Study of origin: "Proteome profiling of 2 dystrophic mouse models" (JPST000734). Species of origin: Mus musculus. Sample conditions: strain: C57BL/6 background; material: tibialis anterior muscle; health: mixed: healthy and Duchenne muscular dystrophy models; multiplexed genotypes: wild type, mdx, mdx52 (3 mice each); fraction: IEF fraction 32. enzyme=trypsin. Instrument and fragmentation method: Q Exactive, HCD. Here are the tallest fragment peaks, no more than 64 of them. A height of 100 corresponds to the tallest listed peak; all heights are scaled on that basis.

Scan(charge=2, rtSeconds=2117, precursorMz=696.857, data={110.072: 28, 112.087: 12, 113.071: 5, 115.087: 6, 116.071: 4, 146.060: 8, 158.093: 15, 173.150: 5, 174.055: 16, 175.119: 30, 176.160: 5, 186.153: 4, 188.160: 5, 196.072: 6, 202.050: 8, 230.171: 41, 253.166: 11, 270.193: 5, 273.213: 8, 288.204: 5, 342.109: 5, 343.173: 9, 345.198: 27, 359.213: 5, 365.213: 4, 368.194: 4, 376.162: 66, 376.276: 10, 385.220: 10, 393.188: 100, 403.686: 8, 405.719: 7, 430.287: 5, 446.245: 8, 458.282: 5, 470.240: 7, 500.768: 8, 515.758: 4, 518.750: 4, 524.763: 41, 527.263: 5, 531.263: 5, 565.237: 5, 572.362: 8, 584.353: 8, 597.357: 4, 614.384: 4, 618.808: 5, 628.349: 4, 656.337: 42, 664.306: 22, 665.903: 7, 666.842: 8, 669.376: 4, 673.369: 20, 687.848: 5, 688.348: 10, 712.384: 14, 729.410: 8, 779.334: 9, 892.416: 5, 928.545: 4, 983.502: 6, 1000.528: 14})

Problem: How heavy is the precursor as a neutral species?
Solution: The expression (m/z − 1.00728) × 2 evaluates to 1391.699 Da.

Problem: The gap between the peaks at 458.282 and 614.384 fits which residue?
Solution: With a residue mass of 156.101, arginine (R) matches the gap of 156.102.

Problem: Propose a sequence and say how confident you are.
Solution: (tmt)-DLRDVGDW(diox)R
Match confidence: strong
Other candidates: none found

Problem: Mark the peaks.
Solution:
393.19 y2
376.16 y2-17
230.17 whole tag
524.76 y8^2
175.12 y1
345.20 b1
664.31 y5
158.09 y1-17
712.38 b4-17
1000.53 b7
112.09 immonium R-17
688.35 precursor-17^2
385.22 LRD internal
779.33 y6
500.77 b7^2
729.41 b4
983.50 b7-17
270.19 LR internal
565.24 y4
458.28 b2
687.85 precursor-18^2
430.29 a2
597.36 b3-17
515.76 y8-18^2
614.38 b3
365.21 b4^2

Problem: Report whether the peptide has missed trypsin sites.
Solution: 1 skipped, after R3.

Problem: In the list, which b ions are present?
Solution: b1, b2, b3, b4 and b7.